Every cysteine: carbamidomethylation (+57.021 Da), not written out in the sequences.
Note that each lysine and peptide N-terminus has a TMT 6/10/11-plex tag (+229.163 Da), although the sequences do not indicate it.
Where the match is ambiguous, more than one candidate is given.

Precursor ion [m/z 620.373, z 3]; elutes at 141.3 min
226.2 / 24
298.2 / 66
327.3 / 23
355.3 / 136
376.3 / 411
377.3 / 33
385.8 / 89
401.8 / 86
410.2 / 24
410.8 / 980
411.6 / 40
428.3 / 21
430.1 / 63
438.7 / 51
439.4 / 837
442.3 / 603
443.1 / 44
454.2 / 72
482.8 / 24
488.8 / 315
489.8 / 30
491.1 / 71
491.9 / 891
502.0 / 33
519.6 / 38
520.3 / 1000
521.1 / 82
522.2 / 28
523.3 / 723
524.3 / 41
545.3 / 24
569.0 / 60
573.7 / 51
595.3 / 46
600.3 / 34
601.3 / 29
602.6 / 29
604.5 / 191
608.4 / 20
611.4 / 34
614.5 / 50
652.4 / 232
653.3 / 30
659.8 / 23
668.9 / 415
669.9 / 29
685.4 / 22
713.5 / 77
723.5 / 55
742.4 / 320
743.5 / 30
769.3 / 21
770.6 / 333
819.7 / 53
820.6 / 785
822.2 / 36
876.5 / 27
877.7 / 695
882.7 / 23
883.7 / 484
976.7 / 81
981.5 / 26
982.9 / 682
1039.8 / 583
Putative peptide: IDAALGIVGPAEFK, 0.99
PTMs: only the fixed ones; Formula: C81[13C]8H145N17[15N]2O23; From protein: F-box domain-containing protein (PAPYR_8922, A0ABQ8U9N6); Location: 69-82; Precursor neutral mass: 1858.097 Da
Explained peaks:
m/z 376.3: y1
m/z 523.3: y2
m/z 652.4: y3
m/z 723.5: y4
m/z 820.6: y5
m/z 410.8: y5++
m/z 877.7: y6
m/z 439.4: y6++
m/z 976.7: y7
m/z 488.8: y7++
m/z 600.3: b4
m/z 713.5: b5
m/z 770.6: b6
m/z 385.8: b6++
m/z 883.7: b7
m/z 442.3: b7++
m/z 982.9: b8
m/z 491.9: b8++
m/z 1039.8: b9
m/z 520.3: b9++
m/z 569.0: b10++
m/z 604.5: b11++
m/z 668.9: b12++
m/z 742.4: b13++
m/z 377.3: y1 M+1
m/z 524.3: y2 M+1
m/z 653.3: y3 M+1

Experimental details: The sample under study is from Paratrimastix pyriformis. Proteins were proteolysed with trypsin. The instrument in this experiment was Orbitrap Fusion; ions were fragmented by CID. The fragment scans are low resolution (about ±0.5 m/z).